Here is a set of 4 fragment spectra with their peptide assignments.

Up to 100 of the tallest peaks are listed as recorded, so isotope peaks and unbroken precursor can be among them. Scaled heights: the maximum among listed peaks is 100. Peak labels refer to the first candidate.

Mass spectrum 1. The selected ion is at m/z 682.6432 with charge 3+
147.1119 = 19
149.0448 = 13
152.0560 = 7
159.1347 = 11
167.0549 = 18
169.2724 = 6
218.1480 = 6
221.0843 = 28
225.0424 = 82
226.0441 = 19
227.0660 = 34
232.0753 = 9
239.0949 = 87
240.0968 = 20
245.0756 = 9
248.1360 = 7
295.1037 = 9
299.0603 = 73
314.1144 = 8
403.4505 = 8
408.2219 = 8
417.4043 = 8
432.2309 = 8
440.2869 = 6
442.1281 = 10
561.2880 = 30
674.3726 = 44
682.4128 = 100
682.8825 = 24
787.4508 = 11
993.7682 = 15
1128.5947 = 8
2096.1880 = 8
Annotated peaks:
y1 +K	147.1119
y2 +A	218.1480
y5 +DDL	561.2880
y6 +I	674.3726
y7 +L	787.4508
y10 +PDE	1128.5947
b2 +ED	245.0756
b2-H2O	227.0660
Matches:
1. EDGGDDNKSPDELIDDLAK | 90%
Chemical formula: C83H132N22O38; Theoretical neutral mass: 2044.9073 Da; Matched intensity: 22%; Stretches of unproven order: E1-D2, G3-S9, P10-E12, D15-L17

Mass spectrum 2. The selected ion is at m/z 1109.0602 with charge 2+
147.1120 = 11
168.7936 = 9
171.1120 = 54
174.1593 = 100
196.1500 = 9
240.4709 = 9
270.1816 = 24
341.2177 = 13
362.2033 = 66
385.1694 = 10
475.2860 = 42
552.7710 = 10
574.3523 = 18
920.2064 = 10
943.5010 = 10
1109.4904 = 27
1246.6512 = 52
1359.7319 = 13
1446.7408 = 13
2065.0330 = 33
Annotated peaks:
y1 +K	147.1120
y4 +GGT	362.2033
y5 +I	475.2860
y6 +V	574.3523
y12	1246.6512
y13 +I	1359.7319
b2 +AV	171.1120
b3 +V	270.1816
b4 +A	341.2177
Matches:
1. AVVAADEDSIETDDIVVIGGTK | 90%
Chemical formula: C94H157N23O38; Theoretical neutral mass: 2216.1060 Da; Matched intensity: 55%; Stretches of unproven order: A1-V2, A5-S9, E11-V16, G19-T21

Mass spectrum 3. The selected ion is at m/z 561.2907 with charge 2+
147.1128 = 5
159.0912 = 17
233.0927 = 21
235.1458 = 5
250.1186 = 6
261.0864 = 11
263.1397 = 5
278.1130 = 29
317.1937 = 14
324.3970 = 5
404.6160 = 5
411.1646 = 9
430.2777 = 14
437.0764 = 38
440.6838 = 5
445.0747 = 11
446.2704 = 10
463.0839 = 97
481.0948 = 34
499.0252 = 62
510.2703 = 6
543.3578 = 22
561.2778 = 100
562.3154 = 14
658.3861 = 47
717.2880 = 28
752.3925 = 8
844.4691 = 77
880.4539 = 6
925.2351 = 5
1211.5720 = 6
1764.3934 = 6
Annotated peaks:
y3 +AAR	317.1937
y4 +L	430.2777
y5 +L	543.3578
y6 +D	658.3861
y7 +W	844.4691
b2 +YN	278.1130
b2-NH3	261.0864
a2	250.1186
Imm-W	159.0912
Matches:
1. YNWDLLAAR | 99%
Chemical formula: C52H76N14O14; Theoretical neutral mass: 1120.5665 Da; Matched intensity: 33%; Stretches of unproven order: Y1-N2, A7-R9

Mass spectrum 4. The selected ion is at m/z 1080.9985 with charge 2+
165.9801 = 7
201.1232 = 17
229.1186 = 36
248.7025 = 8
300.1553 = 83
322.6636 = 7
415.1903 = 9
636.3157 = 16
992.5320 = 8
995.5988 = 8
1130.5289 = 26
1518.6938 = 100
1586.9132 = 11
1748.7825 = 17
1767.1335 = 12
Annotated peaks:
y5	636.3157
y9	1130.5289
y12 +PQY	1518.6938
y14 +DD	1748.7825
b2 +DL	229.1186
b3 +A	300.1553
a2	201.1232
Matches:
1. DLAIDDPQYSYMISSWTR | 90%
Chemical formula: C96H141N23O32S; Theoretical neutral mass: 2159.9834 Da; Matched intensity: 81%; Stretches of unproven order: D1-L2, P7-Y9, S10-I13, S14-R18

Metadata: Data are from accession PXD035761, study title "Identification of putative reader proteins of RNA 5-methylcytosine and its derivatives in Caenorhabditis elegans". Biological source: Caenorhabditis elegans. Protease: trypsin. The instrument used was Q Exactive. The peak lists were processed by MaxQuant, which moves fragments of known charge to their 1+ m/z.